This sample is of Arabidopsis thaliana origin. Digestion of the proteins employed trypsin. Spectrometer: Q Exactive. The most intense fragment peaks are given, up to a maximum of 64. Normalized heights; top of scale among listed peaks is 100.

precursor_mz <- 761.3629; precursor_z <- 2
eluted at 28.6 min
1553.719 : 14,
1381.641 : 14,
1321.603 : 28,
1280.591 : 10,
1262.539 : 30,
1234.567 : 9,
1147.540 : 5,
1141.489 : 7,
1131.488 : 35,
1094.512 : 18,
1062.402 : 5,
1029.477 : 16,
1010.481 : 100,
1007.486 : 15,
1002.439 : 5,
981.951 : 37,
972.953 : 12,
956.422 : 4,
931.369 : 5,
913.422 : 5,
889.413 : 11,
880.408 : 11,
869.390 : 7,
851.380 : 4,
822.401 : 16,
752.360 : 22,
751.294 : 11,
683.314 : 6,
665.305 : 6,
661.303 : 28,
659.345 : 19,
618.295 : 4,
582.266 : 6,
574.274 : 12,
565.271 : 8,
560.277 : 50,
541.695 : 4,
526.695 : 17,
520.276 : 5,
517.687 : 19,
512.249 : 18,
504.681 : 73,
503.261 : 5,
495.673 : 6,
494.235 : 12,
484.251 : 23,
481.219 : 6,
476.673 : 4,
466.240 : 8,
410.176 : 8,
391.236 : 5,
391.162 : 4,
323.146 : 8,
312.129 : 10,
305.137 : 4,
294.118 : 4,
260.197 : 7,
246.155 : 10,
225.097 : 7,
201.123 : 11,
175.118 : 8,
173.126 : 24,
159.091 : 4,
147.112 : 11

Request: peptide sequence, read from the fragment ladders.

The 2+ precursor ion, m/z 761.3629, has neutral mass 1520.711 Da.

y ions: C-terminus first, starting mass water plus a proton (19.018):
y1 147.112: +128.094 = K
y2 260.197: +113.085 = L/I
y3 391.236: +131.039 = M
y4 520.276: +129.040 = E
y(n) 913.422: +393.146 = an unresolved gap
y(n) 1010.481: +97.059 = P
y(n) 1147.540: +137.059 = H
y(n) 1234.567: +87.027 = S
y(n) 1321.603: +87.036 = S
Difference between MH+ and the last y ion: 200.12 = a gap (could be L/I + S, or T + V, in either order)

b series read N-terminus first; origin at a proton (1.007):
b2 201.123: +200.116 = a gap (could be L/I + S, or T + V, in either order)
b(n) 512.249: +311.126 = an unresolved gap
b(n) 1002.439: +490.190 = an unresolved gap
b(n) 1131.488: +129.049 = E
b(n) 1262.539: +131.051 = M
Remaining mass between the last b ion and MH+ - H2O: 241.17 = a gap (could be K + L/I, in either order)

These singly charged ions give only part of the sequence: [200.116]SSHP[393.146]EMLK. Mass does not tell L from I, so L stands for either.

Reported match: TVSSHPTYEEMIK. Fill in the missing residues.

200.116 = TV (calculated 200.116)
393.146 = TYE (calculated 393.154)
Whole peptide: calculated 1520.718 Da, measured 1520.711.

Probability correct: 99%
Marked peaks:
  147.112 y1
  173.126 a2
  201.123 b2
  225.097 int(SH)
  260.197 y2
  294.118 int(SSH-H2O)
  312.129 int(SSH)
  391.236 y3
  484.251 a5
  494.235 b5-H2O
  512.249 b5
  520.276 y4
  565.271 y9-H2O++
  574.274 y9++
  661.303 y11++
  751.294 int(PTYEEM)
  752.360 precursor-H2O++
  913.422 y7
  1002.439 b9
  1010.481 y8
  1131.488 b10
  1147.540 y9
  1234.567 y10
  1262.539 b11
  1321.603 y11